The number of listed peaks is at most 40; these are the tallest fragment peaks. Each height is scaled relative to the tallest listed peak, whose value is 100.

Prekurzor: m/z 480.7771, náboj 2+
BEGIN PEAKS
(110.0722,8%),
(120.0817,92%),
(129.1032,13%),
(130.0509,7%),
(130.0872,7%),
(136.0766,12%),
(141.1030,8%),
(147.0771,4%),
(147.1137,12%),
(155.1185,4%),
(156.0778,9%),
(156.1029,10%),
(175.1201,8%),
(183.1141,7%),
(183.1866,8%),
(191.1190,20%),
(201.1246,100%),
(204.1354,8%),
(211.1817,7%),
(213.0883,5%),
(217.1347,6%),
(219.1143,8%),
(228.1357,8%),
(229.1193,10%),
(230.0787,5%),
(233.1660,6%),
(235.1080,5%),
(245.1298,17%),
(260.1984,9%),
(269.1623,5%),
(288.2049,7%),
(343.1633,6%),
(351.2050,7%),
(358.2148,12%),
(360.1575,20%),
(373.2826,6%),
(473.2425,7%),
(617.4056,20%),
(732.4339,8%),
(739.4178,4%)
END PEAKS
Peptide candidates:
1. DIDPFILK (confidence 0.99)
PTMs: none
Chemical formula: C46H73N9O13
Calculated mass: 959.5328 Da
Matched intensity: 65%
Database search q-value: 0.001
From protein: Glycerol-3-phosphate dehydrogenase [NAD(+)] 2 (GPD2, Q59W33)
Protein positions: 189-196
Observed mass: 959.540 Da
Explained peaks: imm. F = 120.08 | y(1)-H2O = 129.10 | y(1)-NH3 = 130.09 | y(1) = 147.11 | a(2) = 201.12 | int DP = 213.09 | int PF-CO = 217.13 | b(2) = 229.12 | int PF = 245.13 | y(2) = 260.20 | int PFI = 358.21 | int DPF = 360.16 | y(3) = 373.28 | int IDPF = 473.24 | y(5) = 617.41 | y(6) = 732.43

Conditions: In terms of species, the sample is from Candida albicans. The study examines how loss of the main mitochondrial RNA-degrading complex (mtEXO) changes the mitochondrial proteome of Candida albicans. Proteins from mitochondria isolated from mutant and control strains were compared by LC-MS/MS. Experimental condition: material: isolated mitochondria; extract: FASP trypsin digest. The sample was digested using trypsin. The spectra come from LTQ Orbitrap Elite, and fragmentation was by HCD.